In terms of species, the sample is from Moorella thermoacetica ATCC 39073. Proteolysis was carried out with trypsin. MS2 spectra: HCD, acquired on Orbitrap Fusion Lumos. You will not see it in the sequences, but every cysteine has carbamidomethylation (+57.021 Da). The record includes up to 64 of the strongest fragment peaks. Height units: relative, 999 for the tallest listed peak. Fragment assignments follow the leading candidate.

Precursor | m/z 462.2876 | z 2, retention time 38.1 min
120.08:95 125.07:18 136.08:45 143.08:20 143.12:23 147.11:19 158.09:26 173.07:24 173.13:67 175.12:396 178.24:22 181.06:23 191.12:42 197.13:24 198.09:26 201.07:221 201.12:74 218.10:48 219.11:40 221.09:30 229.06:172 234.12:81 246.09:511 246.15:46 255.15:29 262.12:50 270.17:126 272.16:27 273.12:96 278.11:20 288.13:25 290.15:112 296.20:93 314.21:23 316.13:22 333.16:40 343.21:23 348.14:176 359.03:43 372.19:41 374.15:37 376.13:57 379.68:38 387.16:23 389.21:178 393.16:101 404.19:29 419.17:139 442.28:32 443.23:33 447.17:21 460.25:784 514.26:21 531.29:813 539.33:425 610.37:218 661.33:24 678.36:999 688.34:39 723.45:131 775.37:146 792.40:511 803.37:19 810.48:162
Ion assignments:
m/z 158.09: y1-NH3
m/z 173.13: a2
m/z 175.12: y1
m/z 201.12: b2
m/z 255.15: y2-NH3
m/z 270.17: y5++
m/z 296.20: b3-H2O
m/z 314.21: b3
m/z 343.21: y3
m/z 442.28: y4
m/z 539.33: y5
m/z 610.37: y6
m/z 723.45: y7
m/z 810.48: y8
Candidate: ISIAPVAPR
Match confidence: secure
Molecular formula: C42H74N12O11 | Precursor error: +0.7 ppm | Neutral mass: 922.561 Da | Order taken from the database: A7-P8